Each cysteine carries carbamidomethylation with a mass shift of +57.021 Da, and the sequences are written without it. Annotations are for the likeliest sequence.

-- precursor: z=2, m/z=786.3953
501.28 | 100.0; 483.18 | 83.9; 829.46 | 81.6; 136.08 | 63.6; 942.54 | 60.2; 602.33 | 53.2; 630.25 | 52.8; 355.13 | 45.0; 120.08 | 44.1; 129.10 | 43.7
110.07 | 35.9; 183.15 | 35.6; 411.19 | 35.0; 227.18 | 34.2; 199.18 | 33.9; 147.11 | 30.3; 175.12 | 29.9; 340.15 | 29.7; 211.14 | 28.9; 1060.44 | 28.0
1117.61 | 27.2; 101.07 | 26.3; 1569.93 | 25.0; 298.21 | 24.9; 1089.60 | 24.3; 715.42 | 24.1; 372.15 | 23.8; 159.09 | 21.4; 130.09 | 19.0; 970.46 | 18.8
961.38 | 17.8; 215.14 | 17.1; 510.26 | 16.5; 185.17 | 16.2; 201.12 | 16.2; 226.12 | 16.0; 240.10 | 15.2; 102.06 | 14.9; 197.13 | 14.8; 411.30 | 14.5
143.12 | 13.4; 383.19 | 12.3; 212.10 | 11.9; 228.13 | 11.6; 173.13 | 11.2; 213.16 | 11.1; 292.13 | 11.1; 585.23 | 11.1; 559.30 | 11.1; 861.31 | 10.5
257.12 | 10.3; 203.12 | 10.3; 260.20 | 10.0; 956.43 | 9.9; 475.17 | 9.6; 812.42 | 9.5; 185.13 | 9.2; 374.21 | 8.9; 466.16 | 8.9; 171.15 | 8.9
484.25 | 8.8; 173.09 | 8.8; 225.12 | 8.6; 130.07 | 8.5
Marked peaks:
m/z 175.12: y1 +R
m/z 501.28: y5
m/z 602.33: y6 +T
m/z 715.42: y7 +L
m/z 829.46: y8 +N
m/z 942.54: y9 +L
m/z 1089.60: y10 +F
m/z 355.13: b3 +(pyro)-QDQ
m/z 483.18: b4 +Q
m/z 630.25: b5 +F
m/z 970.46: b8 +LNL
m/z 484.25: y5-NH3
m/z 812.42: y8-NH3
m/z 466.16: b4-NH3
m/z 197.13: internal-LT-H2O
m/z 215.14: internal-LT
m/z 228.13: internal-LN
m/z 257.12: internal-QQ
m/z 372.15: internal-DQQ
m/z 101.07: immonium Q
m/z 120.08: immonium F
Shortlist:
1. (pyro)-QDQQFLNLTPSAAR (prob. 0.98)
Modified residues: cyclisation to pyroglutamate on the N-terminus
Molecular formula: C68H106N20O23
Calculated mass: 1570.7740 Da
Precursor mass error: +1.3 ppm
Share of listed intensity explained: 47%
Cleavages seen: 8 of 13
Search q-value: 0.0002
Taxon: Trypanosoma brucei

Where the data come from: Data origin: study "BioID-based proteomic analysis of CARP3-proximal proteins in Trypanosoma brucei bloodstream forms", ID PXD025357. Derived from Trypanosoma brucei. Recorded for this sample: material: cells; time: bloodstream form. Protein digestion was performed with trypsin. Which instrument? Q Exactive. Fragments with a clear isotope pattern were recalculated as singly charged ions.